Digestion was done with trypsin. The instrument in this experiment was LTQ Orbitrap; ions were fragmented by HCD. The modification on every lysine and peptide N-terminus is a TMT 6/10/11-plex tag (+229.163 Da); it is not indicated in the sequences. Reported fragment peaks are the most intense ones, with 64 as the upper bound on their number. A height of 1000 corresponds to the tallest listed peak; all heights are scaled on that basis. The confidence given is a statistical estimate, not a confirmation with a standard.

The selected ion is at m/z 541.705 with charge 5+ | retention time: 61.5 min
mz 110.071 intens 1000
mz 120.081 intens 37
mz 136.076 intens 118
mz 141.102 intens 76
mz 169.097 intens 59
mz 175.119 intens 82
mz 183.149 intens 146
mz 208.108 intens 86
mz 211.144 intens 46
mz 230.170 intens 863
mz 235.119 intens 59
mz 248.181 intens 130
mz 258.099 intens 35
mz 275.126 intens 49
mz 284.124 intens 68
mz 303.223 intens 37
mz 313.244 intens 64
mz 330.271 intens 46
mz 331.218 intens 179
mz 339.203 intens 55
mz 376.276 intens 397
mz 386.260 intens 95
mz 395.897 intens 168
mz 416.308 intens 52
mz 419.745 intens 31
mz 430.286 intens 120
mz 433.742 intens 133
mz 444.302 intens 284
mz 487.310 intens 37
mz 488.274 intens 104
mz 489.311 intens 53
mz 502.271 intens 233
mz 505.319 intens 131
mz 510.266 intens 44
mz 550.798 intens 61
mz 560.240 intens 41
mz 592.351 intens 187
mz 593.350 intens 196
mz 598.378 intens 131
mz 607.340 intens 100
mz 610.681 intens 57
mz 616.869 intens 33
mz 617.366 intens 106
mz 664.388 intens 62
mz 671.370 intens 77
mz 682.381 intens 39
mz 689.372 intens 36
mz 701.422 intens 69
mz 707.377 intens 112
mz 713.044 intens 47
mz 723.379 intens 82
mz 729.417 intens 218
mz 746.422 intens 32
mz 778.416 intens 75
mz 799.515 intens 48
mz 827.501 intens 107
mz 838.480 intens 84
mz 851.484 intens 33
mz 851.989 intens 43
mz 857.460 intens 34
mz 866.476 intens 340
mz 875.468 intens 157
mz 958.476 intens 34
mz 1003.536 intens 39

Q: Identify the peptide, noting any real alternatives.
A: TLPGMHHPIQMKPADSEK [confident]

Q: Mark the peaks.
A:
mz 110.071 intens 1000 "immonium H"
mz 120.081 intens 37 "unassigned"
mz 136.076 intens 118 "unassigned"
mz 141.102 intens 76 "internal PA-CO"
mz 169.097 intens 59 "internal PA"
mz 175.119 intens 82 "unassigned"
mz 183.149 intens 146 "internal LP-CO"
mz 208.108 intens 86 "unassigned"
mz 211.144 intens 46 "internal LP"
mz 230.170 intens 863 "cleaved tag"
mz 235.119 intens 59 "internal HP"
mz 248.181 intens 130 "unassigned"
mz 258.099 intens 35 "unassigned"
mz 275.126 intens 49 "internal HH"
mz 284.124 intens 68 "internal PAD"
mz 303.223 intens 37 "a1"
mz 313.244 intens 64 "unassigned"
mz 330.271 intens 46 "unassigned"
mz 331.218 intens 179 "b1"
mz 339.203 intens 55 "internal PIQ"
mz 376.276 intens 397 "y1"
mz 386.260 intens 95 "unassigned"
mz 395.897 intens 168 "unassigned"
mz 416.308 intens 52 "a2"
mz 419.745 intens 31 "unassigned"
mz 430.286 intens 120 "unassigned"
mz 433.742 intens 133 "b6^2+"
mz 444.302 intens 284 "b2"
mz 487.310 intens 37 "y2-H2O"
mz 488.274 intens 104 "unassigned"
mz 489.311 intens 53 "unassigned"
mz 502.271 intens 233 "b7^2+"
mz 505.319 intens 131 "y2"
mz 510.266 intens 44 "unassigned"
mz 550.798 intens 61 "b8^2+"
mz 560.240 intens 41 "internal PGMHH"
mz 592.351 intens 187 "y3"
mz 593.350 intens 196 "unassigned"
mz 598.378 intens 131 "b4"
mz 607.340 intens 100 "b9^2+"
mz 610.681 intens 57 "b12^3+"
mz 616.869 intens 33 "y7^2+"
mz 617.366 intens 106 "internal QMK"
mz 664.388 intens 62 "unassigned"
mz 671.370 intens 77 "b10^2+"
mz 682.381 intens 39 "y8^2+"
mz 689.372 intens 36 "y4-H2O"
mz 701.422 intens 69 "a5"
mz 707.377 intens 112 "y4"
mz 713.044 intens 47 "unassigned"
mz 723.379 intens 82 "unassigned"
mz 729.417 intens 218 "b5"
mz 746.422 intens 32 "y9^2+"
mz 778.416 intens 75 "y5"
mz 799.515 intens 48 "unassigned"
mz 827.501 intens 107 "internal PIQMK"
mz 838.480 intens 84 "a6"
mz 851.484 intens 33 "y11^2+"
mz 851.989 intens 43 "y11^2+ 13C"
mz 857.460 intens 34 "y6-H2O"
mz 866.476 intens 340 "b6"
mz 875.468 intens 157 "y6"
mz 958.476 intens 34 "unassigned"
mz 1003.536 intens 39 "b7"

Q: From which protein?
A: CUGBP Elav-like family member 2 (CELF2, O95319), residues 108 to 125.

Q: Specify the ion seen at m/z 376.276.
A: m/z 376.276 is labelled y1, which refers to the last residue (K), charge 1+.

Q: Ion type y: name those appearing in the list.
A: y1, y2, y3, y4, y5, y6, y7, y8, y9 and y11.